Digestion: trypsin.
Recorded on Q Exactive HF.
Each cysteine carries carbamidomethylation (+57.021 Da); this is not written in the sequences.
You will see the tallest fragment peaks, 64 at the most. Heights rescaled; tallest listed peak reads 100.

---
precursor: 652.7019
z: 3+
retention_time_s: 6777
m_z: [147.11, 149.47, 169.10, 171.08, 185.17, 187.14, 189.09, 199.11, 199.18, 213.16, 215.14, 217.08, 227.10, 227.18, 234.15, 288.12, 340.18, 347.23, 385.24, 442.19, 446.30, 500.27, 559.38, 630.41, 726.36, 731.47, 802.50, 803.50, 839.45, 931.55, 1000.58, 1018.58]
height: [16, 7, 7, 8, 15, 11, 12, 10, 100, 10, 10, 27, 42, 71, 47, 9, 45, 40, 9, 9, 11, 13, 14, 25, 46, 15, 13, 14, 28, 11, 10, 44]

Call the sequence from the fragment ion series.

The precursor m/z of 652.7019 at charge 3+ translates to a neutral mass of 1955.084 Da.

y ions, from the C-terminus, starting at water plus a proton (19.018):
y1 147.11: +128.09 = K
y2 234.15: +87.04 = S
y3 347.23: +113.08 = L/I
y4 446.30: +99.07 = V
y5 559.38: +113.08 = L/I
y6 630.41: +71.03 = A
y7 731.47: +101.06 = T
y8 802.50: +71.03 = A
y9 931.55: +129.05 = E
y10 1018.58: +87.03 = S
Intact peptide (MH+) less the final y ion: 937.51 = an open gap

The b ladder begins at 1.007 (a proton) and is read from the N-terminus:
b2 227.18: +226.17 = tentatively L/I + L/I
b4 385.24: +158.06 = a gap that could be A + S, or G + T
b5 500.27: +115.03 = D
b7 726.36: +226.09 = a gap that could be E + P
b8 839.45: +113.09 = L/I

The complement of y 1018.58 lies 99.07 from b 839.45: V

So far the sequence reads {226.17}{158.06}D{226.09}LVSEATALVLSK, with masses in place of the unread parts. I and L are not distinguished.

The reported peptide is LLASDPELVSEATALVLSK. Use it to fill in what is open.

226.17 = LL (calculated 226.168)
158.06 = AS (calculated 158.069)
226.09 = PE (calculated 226.095)
The whole peptide comes to 1955.083 Da, against 1955.084 measured.

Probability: 99%
What each peak is:
y1+ 147.11
int LV-CO 185.17
int SE-CO 189.09
int PE-CO 199.11
a2+ 199.18
int LV 213.16
y4-NH3++ 215.14
int SE 217.08
int PE 227.10
b2+ 227.18
y2+ 234.15
int SEA 288.12
int PEL 340.18
y3+ 347.23
b4+ 385.24
y4+ 446.30
b5+ 500.27
y5+ 559.38
y6+ 630.41
b7+ 726.36
y7+ 731.47
y8+ 802.50
b8+ 839.45
y9+ 931.55
y10-H2O+ 1000.58
y10+ 1018.58